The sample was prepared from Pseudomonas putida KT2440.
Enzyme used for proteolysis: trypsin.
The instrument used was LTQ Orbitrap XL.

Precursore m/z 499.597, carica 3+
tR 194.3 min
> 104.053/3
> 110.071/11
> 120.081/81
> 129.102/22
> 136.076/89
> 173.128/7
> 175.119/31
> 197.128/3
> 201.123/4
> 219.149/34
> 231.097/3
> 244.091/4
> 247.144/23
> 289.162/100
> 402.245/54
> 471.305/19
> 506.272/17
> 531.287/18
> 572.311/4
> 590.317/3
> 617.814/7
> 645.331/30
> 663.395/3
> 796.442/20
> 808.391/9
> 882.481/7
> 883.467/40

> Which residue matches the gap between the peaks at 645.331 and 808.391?
Peak-to-peak difference 163.060; matches tyrosine (Y), residue mass 163.063.

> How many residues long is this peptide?
Residues: 13.

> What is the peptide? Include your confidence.
VFLTEVYNEIGGR
Conf.: 99%

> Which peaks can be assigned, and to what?
imm(F) (120.081); imm(Y) (136.076); y1 (175.119); a2 (219.149); int(TE) (231.097); int(NE) (244.091); b2 (247.144); y3 (289.162); y4 (402.245); y5 (531.287); b5-H2O (572.311); b5 (590.317); y6 (645.331); y7 (808.391)